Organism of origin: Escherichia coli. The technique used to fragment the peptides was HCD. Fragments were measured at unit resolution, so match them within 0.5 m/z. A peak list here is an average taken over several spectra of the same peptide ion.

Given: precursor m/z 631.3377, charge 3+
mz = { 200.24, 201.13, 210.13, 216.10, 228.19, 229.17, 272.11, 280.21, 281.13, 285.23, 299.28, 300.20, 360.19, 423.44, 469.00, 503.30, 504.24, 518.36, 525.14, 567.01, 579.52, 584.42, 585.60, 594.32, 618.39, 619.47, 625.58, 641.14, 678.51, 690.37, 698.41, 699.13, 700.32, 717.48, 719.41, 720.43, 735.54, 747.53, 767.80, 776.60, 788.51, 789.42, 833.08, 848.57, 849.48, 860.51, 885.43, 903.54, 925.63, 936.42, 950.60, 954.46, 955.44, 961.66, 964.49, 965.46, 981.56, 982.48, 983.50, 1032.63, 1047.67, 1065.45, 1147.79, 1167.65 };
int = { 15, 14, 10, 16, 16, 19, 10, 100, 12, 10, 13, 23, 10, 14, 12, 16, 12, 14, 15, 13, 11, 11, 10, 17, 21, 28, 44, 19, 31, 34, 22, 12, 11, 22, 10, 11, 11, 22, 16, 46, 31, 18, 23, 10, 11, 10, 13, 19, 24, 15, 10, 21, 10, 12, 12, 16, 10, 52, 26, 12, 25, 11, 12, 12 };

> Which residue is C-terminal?
The residue is arginine (R).

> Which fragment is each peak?
503.30: y4 | 618.39: y5 +D | 717.48: y6 +V | 788.51: y7 +A | 925.63: y8 +H | 1167.65: y10 +NQ | 641.14: y11++ +I | 698.41: y12++ +D | 776.60: y14++ +GV | 833.08: y15++ +I | 228.19: b2 +QV | 579.52: b11-H2O++ | 200.24: a2 | 518.36: y9-H2O++ or y14+++ | 584.42: y10++ or a6 | 625.58: precursor-H2O+++ | 789.42: y7 13C

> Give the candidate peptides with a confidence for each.
QVIGVDINQHAVDTINR (prob. 99%)

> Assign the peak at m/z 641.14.
At m/z 641.14: y11++, corresponding to the last 11 residues (INQHAVDTINR), charge 2+.

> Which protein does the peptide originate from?
UDP-N-acetyl-D-mannosamine dehydrogenase (wecC, P27829), residues 28 to 44.